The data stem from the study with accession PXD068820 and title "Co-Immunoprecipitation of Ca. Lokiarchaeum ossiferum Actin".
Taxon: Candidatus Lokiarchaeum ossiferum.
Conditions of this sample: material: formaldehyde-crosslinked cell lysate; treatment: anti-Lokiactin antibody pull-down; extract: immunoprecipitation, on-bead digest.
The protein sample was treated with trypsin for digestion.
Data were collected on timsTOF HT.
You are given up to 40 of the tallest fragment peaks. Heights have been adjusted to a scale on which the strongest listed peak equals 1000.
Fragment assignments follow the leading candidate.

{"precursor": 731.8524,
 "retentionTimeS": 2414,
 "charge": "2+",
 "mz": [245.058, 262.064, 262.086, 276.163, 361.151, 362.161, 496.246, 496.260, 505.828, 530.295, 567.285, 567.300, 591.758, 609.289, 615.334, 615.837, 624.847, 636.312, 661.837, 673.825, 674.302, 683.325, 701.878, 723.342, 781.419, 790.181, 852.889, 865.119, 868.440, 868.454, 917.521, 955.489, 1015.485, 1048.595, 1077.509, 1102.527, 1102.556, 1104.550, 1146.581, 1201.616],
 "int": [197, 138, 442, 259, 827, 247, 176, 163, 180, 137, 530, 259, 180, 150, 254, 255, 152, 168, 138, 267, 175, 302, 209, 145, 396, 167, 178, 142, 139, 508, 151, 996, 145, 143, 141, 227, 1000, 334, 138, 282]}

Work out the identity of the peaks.
245.058 (b2-NH3) | 262.086 (b2) | 361.151 (b3) | 496.246 (y4) | 567.285 (y5) | 723.342 (parent-NH3++) | 781.419 (y7) | 868.454 (y8) | 955.489 (y9) | 1102.556 (y10) | 1201.616 (y11)

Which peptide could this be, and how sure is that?
NM[+15.9949]VFSSTLATYGR
Chance of being right: 99%
Competing matches: none in contention